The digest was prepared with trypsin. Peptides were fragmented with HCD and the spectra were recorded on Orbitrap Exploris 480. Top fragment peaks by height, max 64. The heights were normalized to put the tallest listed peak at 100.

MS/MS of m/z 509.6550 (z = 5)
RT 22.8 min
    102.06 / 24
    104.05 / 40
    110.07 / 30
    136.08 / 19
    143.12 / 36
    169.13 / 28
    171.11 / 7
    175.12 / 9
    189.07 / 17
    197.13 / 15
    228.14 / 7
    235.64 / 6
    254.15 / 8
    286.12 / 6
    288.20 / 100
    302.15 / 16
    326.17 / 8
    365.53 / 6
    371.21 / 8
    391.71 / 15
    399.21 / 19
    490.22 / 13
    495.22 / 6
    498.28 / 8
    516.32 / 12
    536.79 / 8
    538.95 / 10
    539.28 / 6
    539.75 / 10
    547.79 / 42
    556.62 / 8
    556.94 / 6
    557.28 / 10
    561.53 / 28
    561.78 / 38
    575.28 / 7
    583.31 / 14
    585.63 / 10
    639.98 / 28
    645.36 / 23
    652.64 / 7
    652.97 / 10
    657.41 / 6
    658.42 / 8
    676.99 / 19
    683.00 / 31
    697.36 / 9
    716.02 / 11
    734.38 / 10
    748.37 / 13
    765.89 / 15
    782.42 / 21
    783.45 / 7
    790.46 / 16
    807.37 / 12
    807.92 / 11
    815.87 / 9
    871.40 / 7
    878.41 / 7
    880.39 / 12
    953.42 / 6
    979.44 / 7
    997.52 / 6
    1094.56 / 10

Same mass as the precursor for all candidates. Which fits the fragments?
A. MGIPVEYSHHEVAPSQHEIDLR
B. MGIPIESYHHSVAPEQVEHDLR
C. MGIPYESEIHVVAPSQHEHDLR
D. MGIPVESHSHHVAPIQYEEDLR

It's A: MGIPVEYSHHEVAPSQHEIDLR.

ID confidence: 99%
Peak assignments: 175.12 [y(1)], 288.20 [y(2)], 516.32 [y(4)], 645.36 [y(5)], 782.42 [y(6)], 391.71 [y(6) 2+], 997.52 [y(8)], 1094.56 [y(9)], 547.79 [y(9) 2+], 365.53 [y(9) 3+], 583.31 [y(10) 2+], 697.36 [y(12) 2+], 765.89 [y(13) 2+], 556.62 [y(14) 3+], 585.63 [y(15) 3+], 639.98 [y(16) 3+], 683.00 [y(17) 3+], 716.02 [y(18) 3+], 748.37 [y(19) 3+], 189.07 [b(2)], 302.15 [b(3)], 399.21 [b(4)], 498.28 [b(5)], 371.21 [a(4)], 143.12 [GI-CO internal], 169.13 [PV-CO internal], 171.11 [GI internal], 197.13 [PV internal], 326.17 [PVE internal], 495.22 [HEID internal], 102.06 [immonium E], 104.05 [immonium M], 110.07 [immonium H], 136.08 [immonium Y]